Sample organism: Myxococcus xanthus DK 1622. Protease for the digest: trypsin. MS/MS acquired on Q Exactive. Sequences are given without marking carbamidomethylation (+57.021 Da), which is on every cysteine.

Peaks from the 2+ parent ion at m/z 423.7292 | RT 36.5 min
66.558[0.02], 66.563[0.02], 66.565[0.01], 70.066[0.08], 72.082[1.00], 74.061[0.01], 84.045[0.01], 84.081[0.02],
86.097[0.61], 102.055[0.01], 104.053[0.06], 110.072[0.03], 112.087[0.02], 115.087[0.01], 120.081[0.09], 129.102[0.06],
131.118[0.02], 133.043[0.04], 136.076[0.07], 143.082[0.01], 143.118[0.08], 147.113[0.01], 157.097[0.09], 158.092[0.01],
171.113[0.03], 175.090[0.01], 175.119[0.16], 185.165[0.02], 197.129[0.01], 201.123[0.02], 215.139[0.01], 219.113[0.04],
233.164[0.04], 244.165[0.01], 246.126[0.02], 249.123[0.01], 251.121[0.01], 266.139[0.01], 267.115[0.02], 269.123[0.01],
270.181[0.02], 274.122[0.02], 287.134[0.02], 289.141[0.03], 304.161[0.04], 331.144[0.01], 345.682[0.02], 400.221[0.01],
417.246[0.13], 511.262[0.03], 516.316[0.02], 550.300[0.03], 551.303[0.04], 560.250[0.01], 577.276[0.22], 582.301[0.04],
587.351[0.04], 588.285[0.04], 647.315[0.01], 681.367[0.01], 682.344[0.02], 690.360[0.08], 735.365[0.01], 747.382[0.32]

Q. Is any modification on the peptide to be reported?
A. No, nothing to report.

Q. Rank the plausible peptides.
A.
#1 VGLCLER, probability 0.99

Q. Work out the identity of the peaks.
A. 72.08: imm V; 86.10: imm L/I; 747.38: y6; 577.28: y4; 175.12: y1; 417.25: y3; 157.10: b2; 690.36: y5; 143.12: internal-GL-CO; 129.10: a2; 304.16: y2; 133.04: imm C(cam); 289.14: y4²⁺; 171.11: internal-GL; 274.12: internal-LC; 345.68: y5²⁺; 246.13: internal-LC-CO; 287.13: y2-NH3; 270.18: b3; 112.09: imm R-NH3; 560.25: y4-NH3; 84.05: imm E-H2O; 158.09: y1-NH3; 102.06: imm E; 331.14: internal-GLC; 400.22: y3-NH3

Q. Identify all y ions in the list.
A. y1, y2, y3, y4, y5 and y6.

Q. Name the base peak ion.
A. m/z 72.082, ion imm V, the immonium ion of valine.